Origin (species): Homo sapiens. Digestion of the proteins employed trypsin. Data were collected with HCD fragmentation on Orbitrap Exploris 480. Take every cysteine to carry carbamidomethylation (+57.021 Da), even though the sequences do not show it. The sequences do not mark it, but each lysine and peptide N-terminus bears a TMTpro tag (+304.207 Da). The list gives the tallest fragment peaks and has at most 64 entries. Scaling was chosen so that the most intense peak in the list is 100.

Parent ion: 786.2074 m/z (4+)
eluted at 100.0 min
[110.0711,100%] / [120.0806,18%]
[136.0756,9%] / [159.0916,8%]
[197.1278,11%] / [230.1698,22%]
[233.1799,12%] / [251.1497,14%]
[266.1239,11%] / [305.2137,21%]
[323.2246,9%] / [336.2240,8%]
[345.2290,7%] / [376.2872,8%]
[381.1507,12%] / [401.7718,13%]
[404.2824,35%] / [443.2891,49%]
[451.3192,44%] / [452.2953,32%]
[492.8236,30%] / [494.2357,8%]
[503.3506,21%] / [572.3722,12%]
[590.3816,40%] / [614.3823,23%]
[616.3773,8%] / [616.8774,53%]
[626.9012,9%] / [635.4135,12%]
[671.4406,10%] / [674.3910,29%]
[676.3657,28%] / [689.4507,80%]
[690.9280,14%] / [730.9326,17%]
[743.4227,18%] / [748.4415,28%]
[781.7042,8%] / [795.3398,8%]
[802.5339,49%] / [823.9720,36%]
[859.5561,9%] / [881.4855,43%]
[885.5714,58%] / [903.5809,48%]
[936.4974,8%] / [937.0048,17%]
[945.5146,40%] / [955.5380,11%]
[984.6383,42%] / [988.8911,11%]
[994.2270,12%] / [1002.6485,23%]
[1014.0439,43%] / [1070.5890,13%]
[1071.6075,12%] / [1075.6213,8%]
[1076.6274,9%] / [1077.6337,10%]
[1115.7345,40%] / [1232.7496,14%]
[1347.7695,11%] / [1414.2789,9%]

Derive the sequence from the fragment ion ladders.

In neutral form, the 4+ precursor at m/z 786.2074 has a mass of 3140.800 Da.

y ions: C-terminus first, starting mass water plus a proton (19.018):
y1 451.3192: +432.3014 = K(+304.21)
y2 614.3823: +163.0631 = Y
y3 743.4227: +129.0404 = E
y5 1232.7496: +489.3269 = a gap that fits G + K(+304.21) (order open)
y6 1347.7695: +115.0199 = a gap consistent with D
Step from the final y ion to the whole peptide (MH+): 1794.04 = residues not identified by this step

b series, reading in from the N-terminus, initial value a proton (1.007):
b1 404.2824: +403.2751 = V with the terminal +304.21
b2 503.3506: +99.0682 = V
b3 590.3816: +87.0310 = S
b4 689.4507: +99.0691 = V
b5 802.5339: +113.0832 = L/I
b6 903.5809: +101.0470 = T
b7 1002.6485: +99.0676 = V
b8 1115.7345: +113.0860 = L/I

The complement of y 1347.7695 lies 679.31 from b 1115.7345: residues not identified by this step

Result: VVSVLTVL<gap 679.31><gap 115.0199><gap 489.3269>EYK, incomplete where a mass is shown. L = Leu or Ile.

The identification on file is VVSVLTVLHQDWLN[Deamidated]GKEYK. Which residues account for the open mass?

679.31: HQDWL, 679.308 by calculation
115.0199: N[Deamidated], 115.027 by calculation
489.3269: GK[TMTpro], 489.324 by calculation
Its calculated mass is 3140.806 Da, and the precursor gives 3140.800.

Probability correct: 99%
Fragment ions: 451.3192 (y1) | 614.3823 (y2) | 743.4227 (y3) | 1232.7496 (y5) | 616.8774 (y5++) | 1347.7695 (y6) | 674.3910 (y6++) | 730.9326 (y7++) | 823.9720 (y8++) | 881.4855 (y9++) | 945.5146 (y10++) | 1014.0439 (y11++) | 676.3657 (y11+++) | 1070.5890 (y12++) | 404.2824 (b1) | 503.3506 (b2) | 590.3816 (b3) | 689.4507 (b4) | 802.5339 (b5) | 903.5809 (b6) | 1002.6485 (b7) | 1115.7345 (b8) | 626.9012 (b9++) | 690.9280 (b10++) | 748.4415 (b11++) | 955.5380 (b14++) | 937.0048 (y10-NH3++) | 572.3722 (b3-H2O) | 671.4406 (b4-H2O) | 885.5714 (b6-H2O) | 984.6383 (b7-H2O) | 376.2872 (a1) | 781.7042 (p-H2O++++) | 251.1497 (int. LH) | 266.1239 (int. HQ) | 381.1507 (int. HQD) | 494.2357 (int. LHQD) | 110.0711 (H immonium) | 136.0756 (Y immonium) | 159.0916 (W immonium) | 305.2137 (intact tag)